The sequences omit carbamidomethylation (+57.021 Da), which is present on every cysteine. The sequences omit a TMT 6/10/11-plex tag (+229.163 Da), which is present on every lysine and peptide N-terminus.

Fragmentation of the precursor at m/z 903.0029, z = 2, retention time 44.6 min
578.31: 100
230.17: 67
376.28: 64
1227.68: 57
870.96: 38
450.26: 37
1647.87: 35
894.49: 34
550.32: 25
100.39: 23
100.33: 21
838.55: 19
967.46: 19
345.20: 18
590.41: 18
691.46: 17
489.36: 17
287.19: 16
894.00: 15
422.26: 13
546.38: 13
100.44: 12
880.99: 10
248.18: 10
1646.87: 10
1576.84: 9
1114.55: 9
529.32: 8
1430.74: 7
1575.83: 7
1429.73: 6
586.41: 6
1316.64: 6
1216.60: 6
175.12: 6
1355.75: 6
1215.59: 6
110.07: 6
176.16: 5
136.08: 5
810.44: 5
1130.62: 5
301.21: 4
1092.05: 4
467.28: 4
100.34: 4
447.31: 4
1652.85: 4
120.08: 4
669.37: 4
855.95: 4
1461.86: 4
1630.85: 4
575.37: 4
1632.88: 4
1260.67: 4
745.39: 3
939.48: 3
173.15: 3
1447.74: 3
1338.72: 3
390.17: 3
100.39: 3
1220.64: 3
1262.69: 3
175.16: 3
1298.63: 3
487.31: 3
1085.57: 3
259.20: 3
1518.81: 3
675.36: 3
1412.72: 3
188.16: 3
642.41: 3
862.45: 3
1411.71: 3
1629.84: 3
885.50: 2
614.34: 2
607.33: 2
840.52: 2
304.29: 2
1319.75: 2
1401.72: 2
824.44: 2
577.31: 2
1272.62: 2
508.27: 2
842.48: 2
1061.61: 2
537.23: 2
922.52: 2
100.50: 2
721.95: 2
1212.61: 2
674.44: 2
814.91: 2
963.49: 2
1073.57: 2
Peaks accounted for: y1 +K 376.28, y2 +L 489.36, y3 +T 590.41, y4 +T 691.46, y7 +YEF 1130.62, y8 +P 1227.68, y9 +Q 1355.75, y10 +Y 1518.81, b1 +G 287.19, b2 +Y 450.26, b3 +Q 578.31, b4 +P 675.36, b7 +YEF 1114.55, b8 +T 1215.59, b9 +T 1316.64, b10 +L 1429.73, y9-NH3 1338.72, y9-H2O^2 669.37, b9-H2O 1298.63, b10-H2O 1411.71, a1 259.20, a2 422.26, a3 550.32, a10 1401.72, precursor-H2O^2 894.00, precursor-NH3^2 894.49, int(PYE) 390.17, int(PYEF) 537.23, immonium F 120.08, immonium Y 136.08, tag ion 230.17, b8+i 1216.60, b10-H2O+i 1412.72, b10+i 1430.74
Potential peptides:
1) GYQPYEFTTLK | 99%
PTMs: only the fixed ones | Molecular formula: C80[13C]8H131N15[15N]2O23 | Mass error: +5.5 ppm | Share of listed intensity explained: 58% | Bond coverage: 8 of 10 | From protein: Islet cell autoantigen 1 (Ica1, Q63054) | Organism: Rattus norvegicus | Stretches of unproven order: Y5-F7

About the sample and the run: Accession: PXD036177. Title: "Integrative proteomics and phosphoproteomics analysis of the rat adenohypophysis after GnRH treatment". The analysed material came from Rattus norvegicus. Sample details: material: adenohypophysis; multiplexed conditions: negative control and GnRH (gonadorelin) treated. Protease used: trypsin. Fragmentation: HCD; instrument: Q Exactive HF.